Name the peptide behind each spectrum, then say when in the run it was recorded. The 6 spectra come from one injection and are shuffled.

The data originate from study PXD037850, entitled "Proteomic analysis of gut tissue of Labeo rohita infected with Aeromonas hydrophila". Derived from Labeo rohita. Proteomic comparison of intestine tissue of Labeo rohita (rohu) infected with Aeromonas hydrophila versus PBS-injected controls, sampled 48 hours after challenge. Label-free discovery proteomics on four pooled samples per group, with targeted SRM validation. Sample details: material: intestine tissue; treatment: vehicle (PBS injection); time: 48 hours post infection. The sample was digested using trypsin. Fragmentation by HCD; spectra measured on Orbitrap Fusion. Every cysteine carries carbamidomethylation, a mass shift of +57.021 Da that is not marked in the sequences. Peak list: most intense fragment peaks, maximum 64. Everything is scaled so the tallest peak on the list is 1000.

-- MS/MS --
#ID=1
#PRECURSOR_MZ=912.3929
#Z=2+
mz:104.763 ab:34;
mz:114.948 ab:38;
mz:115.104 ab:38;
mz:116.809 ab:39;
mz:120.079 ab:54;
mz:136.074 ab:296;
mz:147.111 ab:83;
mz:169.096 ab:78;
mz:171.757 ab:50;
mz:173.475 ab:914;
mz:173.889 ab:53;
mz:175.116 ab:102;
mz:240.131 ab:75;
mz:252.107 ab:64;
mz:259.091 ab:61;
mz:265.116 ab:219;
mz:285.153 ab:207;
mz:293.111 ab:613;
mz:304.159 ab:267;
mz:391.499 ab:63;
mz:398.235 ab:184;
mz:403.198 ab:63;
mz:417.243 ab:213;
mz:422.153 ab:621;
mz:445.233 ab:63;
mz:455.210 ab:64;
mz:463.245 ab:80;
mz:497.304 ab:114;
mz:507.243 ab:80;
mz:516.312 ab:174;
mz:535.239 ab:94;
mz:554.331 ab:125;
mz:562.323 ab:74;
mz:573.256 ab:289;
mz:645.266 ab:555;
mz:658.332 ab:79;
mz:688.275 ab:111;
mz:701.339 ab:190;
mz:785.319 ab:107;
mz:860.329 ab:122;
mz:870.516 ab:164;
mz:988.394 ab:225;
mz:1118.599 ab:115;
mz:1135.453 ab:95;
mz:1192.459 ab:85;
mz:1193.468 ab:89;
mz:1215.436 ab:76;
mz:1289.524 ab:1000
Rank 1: YEELPGFQGDDGPDER
Estimated probability: 99%
Peak identities:
- 120.079: immonium F
- 136.074: immonium Y
- 175.116: y1
- 259.091: EE internal
- 265.116: a2
- 293.111: b2
- 304.159: y2
- 422.153: b3
- 507.243: a4
- 535.239: b4
- 573.256: y5
- 645.266: y12^2
- 688.275: y6
- 860.329: y8
- 988.394: y9
- 1135.453: y10
- 1289.524: y12
RT: 64.6 min

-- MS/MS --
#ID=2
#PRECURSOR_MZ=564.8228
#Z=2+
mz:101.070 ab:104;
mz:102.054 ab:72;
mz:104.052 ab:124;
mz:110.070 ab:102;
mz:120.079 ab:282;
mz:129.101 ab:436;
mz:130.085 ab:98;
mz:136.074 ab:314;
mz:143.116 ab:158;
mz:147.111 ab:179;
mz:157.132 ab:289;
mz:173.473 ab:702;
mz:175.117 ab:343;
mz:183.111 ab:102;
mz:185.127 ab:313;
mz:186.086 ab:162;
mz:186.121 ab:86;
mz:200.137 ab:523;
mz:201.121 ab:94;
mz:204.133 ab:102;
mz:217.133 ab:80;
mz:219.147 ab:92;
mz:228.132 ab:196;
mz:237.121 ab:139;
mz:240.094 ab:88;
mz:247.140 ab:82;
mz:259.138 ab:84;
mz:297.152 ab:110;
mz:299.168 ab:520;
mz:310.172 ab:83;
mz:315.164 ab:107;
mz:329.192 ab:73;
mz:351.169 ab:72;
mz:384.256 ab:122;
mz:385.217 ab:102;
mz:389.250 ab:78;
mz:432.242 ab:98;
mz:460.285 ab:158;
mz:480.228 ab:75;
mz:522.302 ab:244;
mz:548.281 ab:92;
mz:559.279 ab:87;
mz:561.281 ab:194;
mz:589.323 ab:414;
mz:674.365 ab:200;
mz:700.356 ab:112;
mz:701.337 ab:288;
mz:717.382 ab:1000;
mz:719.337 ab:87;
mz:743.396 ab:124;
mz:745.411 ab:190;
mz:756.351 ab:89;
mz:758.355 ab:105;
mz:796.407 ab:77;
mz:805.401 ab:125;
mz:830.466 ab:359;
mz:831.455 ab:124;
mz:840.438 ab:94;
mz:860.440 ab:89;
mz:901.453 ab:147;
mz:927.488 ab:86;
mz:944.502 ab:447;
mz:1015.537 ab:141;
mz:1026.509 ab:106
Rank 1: LANIQEATLR
Estimated probability: 99%
Peak identities:
- 101.070: immonium Q
- 102.054: immonium E
- 157.132: a2
- 175.117: y1
- 185.127: b2
- 299.168: b3
- 389.250: y3
- 460.285: y4
- 522.302: b5-H2O
- 589.323: y5
- 700.356: y6-NH3
- 717.382: y6
- 830.466: y7
- 927.488: y8-NH3
- 944.502: y8
- 1015.537: y9
RT: 48.2 min

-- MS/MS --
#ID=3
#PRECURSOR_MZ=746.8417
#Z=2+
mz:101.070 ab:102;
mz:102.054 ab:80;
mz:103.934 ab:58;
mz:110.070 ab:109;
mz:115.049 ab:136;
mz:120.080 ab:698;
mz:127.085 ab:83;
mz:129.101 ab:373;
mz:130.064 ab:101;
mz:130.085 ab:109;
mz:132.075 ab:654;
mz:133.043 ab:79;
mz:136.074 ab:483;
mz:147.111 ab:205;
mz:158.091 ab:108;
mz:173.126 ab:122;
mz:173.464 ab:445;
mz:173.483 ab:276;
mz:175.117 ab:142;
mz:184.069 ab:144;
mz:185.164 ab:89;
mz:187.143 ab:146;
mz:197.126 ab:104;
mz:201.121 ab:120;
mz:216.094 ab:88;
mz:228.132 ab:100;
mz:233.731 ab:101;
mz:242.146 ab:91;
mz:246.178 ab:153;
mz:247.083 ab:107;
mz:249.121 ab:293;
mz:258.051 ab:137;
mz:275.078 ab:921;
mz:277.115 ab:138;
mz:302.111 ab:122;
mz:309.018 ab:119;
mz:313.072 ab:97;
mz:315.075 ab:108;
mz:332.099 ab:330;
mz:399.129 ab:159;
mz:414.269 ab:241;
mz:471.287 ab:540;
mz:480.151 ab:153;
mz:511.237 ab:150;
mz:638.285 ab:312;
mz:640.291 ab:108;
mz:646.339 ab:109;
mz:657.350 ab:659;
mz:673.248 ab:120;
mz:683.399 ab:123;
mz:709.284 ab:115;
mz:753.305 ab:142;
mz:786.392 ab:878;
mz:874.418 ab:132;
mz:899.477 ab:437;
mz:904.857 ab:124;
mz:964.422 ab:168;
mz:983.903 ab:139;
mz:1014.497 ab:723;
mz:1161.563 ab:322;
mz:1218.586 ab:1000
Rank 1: NCGFDIEGEGPAVK
Estimated probability: 99%
Peak identities:
- 102.054: immonium E
- 120.080: immonium F
- 129.101: y1-H2O
- 130.085: y1-NH3
- 133.043: immonium C(cam)
- 147.111: y1
- 246.178: y2
- 247.083: a2
- 258.051: b2-NH3
- 275.078: b2
- 315.075: b3-NH3
- 332.099: b3
- 414.269: y4
- 471.287: y5
- 480.151: CGFD internal
- 657.350: y7
- 786.392: y8
- 899.477: y9
- 1014.497: y10
- 1161.563: y11
- 1218.586: y12
RT: 57.5 min

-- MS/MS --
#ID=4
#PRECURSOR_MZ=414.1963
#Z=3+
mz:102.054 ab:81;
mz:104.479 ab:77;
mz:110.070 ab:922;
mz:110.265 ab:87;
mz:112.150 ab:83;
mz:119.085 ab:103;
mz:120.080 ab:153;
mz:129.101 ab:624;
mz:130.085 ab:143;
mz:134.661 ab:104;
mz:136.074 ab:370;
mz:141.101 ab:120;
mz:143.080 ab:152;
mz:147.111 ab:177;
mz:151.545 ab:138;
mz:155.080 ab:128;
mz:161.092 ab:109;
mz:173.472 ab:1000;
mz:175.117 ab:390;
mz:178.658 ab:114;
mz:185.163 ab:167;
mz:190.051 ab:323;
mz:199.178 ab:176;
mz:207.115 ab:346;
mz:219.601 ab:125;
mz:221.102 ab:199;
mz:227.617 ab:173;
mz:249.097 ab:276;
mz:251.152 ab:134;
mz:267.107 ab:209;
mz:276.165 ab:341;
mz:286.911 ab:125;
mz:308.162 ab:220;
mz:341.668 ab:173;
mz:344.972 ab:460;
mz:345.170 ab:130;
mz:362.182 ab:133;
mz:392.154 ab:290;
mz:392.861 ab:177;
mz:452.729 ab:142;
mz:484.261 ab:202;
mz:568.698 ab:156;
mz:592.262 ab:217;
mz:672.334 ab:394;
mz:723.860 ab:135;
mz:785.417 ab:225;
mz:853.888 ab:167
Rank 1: (+42.01)-M(+15.99)EHLSTAHTR
Estimated probability: 99%
Peak identities:
- 102.054: immonium E
- 110.070: immonium H
- 175.117: y1
- 190.051: b1
- 207.115: y3^2
- 276.165: y2
- 308.162: y8^3
- 392.154: b3-CH4SO
- 392.861: precursor-CH4SO^3
- 484.261: y4
- 592.262: b5-CH4SO
- 672.334: y6
- 785.417: y7
RT: 21.5 min

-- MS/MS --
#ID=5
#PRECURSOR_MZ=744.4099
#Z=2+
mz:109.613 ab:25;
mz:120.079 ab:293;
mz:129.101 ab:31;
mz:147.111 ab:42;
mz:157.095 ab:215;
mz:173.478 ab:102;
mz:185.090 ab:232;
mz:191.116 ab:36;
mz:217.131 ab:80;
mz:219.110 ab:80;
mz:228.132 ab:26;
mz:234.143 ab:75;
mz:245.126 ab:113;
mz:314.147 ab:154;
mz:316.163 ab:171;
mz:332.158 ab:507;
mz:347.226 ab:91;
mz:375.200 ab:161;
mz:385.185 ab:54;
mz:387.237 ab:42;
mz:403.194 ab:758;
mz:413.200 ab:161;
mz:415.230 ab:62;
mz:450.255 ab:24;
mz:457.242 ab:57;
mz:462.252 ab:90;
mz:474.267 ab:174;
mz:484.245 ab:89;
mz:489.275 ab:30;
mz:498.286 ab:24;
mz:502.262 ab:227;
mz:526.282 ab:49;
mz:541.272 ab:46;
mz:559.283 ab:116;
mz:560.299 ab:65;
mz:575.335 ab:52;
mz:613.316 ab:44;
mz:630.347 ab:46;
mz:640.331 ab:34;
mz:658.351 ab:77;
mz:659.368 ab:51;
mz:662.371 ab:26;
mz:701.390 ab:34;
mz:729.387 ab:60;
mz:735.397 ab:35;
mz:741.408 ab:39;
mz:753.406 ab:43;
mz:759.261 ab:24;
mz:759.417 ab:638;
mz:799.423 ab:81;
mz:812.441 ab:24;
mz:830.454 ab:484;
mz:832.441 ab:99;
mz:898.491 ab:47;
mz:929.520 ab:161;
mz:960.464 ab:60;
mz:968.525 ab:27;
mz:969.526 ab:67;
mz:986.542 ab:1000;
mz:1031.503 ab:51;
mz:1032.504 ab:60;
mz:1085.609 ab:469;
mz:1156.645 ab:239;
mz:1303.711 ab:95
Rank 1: SPFAVGVAPSLDLSK
Estimated probability: 99%
Peak identities:
- 120.079: immonium F
- 129.101: y1-H2O
- 147.111: y1
- 157.095: a2
- 185.090: b2
- 191.116: FA-CO internal
- 217.131: PF-CO internal
- 219.110: FA internal
- 228.132: AVG internal
- 234.143: y2
- 245.126: PF internal
- 314.147: b3-H2O
- 316.163: PFA internal
- 332.158: b3
- 347.226: y3
- 375.200: a4
- 385.185: b4-H2O
- 403.194: b4
- 413.200: PSLD internal
- 415.230: PFAV internal
- 462.252: y4
- 474.267: a5
- 502.262: b5
- 526.282: PSLDL internal
- 541.272: b6-H2O
- 559.283: b6
- 575.335: y5
- 613.316: PSLDLS internal
- 658.351: b7
- 662.371: y6
- 701.390: a8
- 729.387: b8
- 735.397: precursor-H2O^2
- 741.408: y7-H2O
- 759.417: y7
- 812.441: y8-H2O
- 830.454: y8
- 929.520: y9
- 968.525: y10-H2O
- 969.526: y10-NH3
- 986.542: y10
- 1085.609: y11
- 1156.645: y12
- 1303.711: y13
RT: 78.4 min

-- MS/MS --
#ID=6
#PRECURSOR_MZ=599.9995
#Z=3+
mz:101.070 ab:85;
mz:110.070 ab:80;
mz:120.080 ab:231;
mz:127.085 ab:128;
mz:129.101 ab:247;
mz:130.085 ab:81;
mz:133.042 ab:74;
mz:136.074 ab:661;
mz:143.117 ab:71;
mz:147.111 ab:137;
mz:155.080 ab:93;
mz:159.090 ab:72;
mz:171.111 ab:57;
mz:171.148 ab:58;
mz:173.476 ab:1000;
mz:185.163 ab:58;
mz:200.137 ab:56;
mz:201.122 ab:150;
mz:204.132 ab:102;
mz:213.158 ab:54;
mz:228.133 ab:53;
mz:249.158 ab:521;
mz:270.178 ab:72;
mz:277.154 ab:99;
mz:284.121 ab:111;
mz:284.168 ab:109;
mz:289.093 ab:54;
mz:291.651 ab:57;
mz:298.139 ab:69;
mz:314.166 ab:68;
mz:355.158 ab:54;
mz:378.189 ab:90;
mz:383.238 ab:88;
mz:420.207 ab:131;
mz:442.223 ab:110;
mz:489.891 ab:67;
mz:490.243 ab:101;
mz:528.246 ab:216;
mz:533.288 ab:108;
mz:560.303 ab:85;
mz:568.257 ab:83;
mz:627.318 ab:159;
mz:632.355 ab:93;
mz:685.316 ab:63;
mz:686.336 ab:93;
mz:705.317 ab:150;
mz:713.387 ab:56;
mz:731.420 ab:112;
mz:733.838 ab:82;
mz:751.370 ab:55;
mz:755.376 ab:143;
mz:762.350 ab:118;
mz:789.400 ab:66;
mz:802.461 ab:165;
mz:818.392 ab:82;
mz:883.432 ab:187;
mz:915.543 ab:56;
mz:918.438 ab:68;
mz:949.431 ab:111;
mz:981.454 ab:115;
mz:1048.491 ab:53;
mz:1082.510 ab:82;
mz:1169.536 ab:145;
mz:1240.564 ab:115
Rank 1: RDQQVQQIAVVITDGK
Estimated probability: 99%
Peak identities:
- 101.070: immonium Q
- 129.101: y1-H2O
- 130.085: y1-NH3
- 147.111: y1
- 204.132: y2
- 270.178: AVV internal
- 314.166: b5^2
- 378.189: b6^2
- 420.207: y4
- 442.223: b7^2
- 490.243: b8-NH3^2
- 528.246: b4
- 533.288: y5
- 627.318: b5
- 632.355: y6
- 731.420: y7
- 755.376: b6
- 789.400: b14-NH3^2
- 802.461: y8
- 883.432: b7
- 915.543: y9
Likely also present: YLGPEASTYIHYEEK [z=3] - b2 277.154, y4 568.257, y5 705.317, y6 818.392, y7 981.454, y8 1082.510, y9 1169.536
RT: 57.4 min